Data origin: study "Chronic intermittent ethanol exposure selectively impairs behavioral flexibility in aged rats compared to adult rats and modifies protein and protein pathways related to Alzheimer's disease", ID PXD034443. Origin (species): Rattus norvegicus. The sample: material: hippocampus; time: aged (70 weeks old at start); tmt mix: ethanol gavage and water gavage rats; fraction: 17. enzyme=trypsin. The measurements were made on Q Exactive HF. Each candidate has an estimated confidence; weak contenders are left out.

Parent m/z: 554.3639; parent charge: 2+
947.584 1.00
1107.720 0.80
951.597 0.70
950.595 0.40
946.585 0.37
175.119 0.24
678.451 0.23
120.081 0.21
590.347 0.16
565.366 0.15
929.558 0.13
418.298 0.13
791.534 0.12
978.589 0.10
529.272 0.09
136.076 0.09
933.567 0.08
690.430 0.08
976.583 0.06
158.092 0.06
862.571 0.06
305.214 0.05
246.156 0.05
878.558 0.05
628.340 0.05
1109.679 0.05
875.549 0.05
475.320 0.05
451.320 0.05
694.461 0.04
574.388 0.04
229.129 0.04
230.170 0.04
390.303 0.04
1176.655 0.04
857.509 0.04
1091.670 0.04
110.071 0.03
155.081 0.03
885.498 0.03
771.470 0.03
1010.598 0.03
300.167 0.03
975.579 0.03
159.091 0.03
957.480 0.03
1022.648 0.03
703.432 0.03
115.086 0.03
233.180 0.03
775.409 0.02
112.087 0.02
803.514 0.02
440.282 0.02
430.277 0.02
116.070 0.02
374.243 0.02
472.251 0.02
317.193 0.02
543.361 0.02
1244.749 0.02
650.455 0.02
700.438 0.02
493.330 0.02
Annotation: 175.119 (y1 +R); 246.156 (y2 +A); 317.193 (y3 +A); 430.277 (y4 +L); 543.361 (y5 +I); 690.430 (y6 +F); 418.298 (b1 +(tmtpro)-L); 565.366 (b2 +F); 678.451 (b3 +I); 791.534 (b4 +L); 862.571 (b5 +A); 158.092 (y1-NH3); 229.129 (y2-NH3); 300.167 (y3-NH3); 390.303 (a1); 650.455 (a3); 1107.720 (p); 374.243 (internal FIL); 112.087 (imm R-NH3); 120.081 (imm F); 305.214 (tag ion)
Best match: (tmtpro)-LFILAAR
Conf.: almost certain
Mods: a TMTpro tag on the N-terminus | Elemental formula: C47[13C]7H91N11[15N]2O11 | Monoisotopic mass: 1106.7137 Da | Protein match: Leucine-rich repeat LGI family, member 4 (Lgi4, F7FDT1) | Protein's organism: Rattus norvegicus | Residues the ladder does not order: none